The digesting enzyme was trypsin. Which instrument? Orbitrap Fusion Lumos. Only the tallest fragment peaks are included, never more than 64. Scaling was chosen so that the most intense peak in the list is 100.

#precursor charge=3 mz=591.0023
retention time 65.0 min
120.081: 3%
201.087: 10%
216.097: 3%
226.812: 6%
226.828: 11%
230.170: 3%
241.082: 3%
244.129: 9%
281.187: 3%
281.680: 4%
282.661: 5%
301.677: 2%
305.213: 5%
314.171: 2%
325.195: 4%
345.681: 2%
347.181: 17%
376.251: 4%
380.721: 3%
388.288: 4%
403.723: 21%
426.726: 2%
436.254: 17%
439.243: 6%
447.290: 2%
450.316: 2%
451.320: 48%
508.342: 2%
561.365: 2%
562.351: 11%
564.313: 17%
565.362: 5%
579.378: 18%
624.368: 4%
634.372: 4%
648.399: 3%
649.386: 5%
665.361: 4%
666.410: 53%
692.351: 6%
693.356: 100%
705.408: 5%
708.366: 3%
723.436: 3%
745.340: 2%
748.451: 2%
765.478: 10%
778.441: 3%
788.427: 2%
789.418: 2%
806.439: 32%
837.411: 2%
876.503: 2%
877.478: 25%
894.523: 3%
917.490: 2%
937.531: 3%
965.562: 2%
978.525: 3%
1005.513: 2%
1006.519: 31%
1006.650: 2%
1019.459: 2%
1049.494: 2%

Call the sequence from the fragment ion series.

Precursor m/z 591.0023 at 3+ works out to 1769.985 Da neutral mass.

The y series is read from the C-terminus and starts from water plus a proton (19.018):
y1 451.320: +432.302 = K(+304.21)
y2 579.378: +128.058 = Q
y3 666.410: +87.032 = S
y4 765.478: +99.068 = V
y5 894.523: +129.045 = a gap consistent with E
y6 965.562: +71.039 = A
Interval from the last y ion to the full peptide (MH+): 805.43 = a stretch of undetermined residues

Reading the b ions from the N-terminus, with a proton (1.007) as the start:
b1 436.254: +435.247 = M with the terminal +304.21
b2 564.313: +128.059 = Q
b3 693.356: +129.043 = E
b4 806.439: +113.083 = L/I
b5 877.478: +71.039 = A
b6 1006.519: +129.041 = a gap consistent with E

These singly charged ions give only part of the sequence: (tmtpro)-MQELA{129.041}VSQK(tmtpro). Any L could be I.

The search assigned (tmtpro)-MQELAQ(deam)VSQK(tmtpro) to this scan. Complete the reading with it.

Gap 129.041 -> Q(deam) (129.043)
Whole peptide: calculated 1769.984 Da, measured 1769.985.

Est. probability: 99%
Peaks accounted for: [(201.09, "internal-AQ(deam)"), (216.10, "internal-SQ"), (281.68, "y2-NH3^2"), (305.21, "cleaved tag"), (314.17, "internal-ELA"), (325.20, "y3-NH3^2"), (436.25, "b1"), (451.32, "y1"), (561.37, "y2-H2O"), (562.35, "y2-NH3"), (564.31, "b2"), (579.38, "y2"), (648.40, "y3-H2O"), (649.39, "y3-NH3"), (665.36, "a3"), (666.41, "y3"), (693.36, "b3"), (748.45, "y4-NH3"), (765.48, "y4"), (778.44, "a4"), (788.43, "b4-H2O"), (789.42, "b4-NH3"), (806.44, "b4"), (876.50, "y5-H2O"), (877.48, "b5"), (894.52, "y5"), (965.56, "y6"), (978.53, "a6"), (1006.52, "b6")]